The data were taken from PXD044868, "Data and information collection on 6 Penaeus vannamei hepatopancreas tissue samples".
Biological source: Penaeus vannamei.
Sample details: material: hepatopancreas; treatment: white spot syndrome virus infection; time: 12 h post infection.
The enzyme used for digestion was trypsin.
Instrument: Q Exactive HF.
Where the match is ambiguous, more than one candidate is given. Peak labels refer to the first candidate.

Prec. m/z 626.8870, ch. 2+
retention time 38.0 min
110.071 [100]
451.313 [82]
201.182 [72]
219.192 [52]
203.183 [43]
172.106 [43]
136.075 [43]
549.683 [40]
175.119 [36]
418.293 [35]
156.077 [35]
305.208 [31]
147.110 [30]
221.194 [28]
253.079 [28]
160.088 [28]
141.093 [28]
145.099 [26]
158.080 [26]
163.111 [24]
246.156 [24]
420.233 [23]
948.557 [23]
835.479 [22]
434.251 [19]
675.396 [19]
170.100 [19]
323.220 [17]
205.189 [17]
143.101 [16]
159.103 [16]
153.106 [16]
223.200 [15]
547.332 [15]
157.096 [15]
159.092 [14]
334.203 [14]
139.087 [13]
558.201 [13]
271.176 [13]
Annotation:
- 110.071: immonium H
- 175.119: y1
- 246.156: y2
- 418.293: b1
- 835.479: y7
Potential peptides:
* (+304.21)-LHLLPEAR | 0.30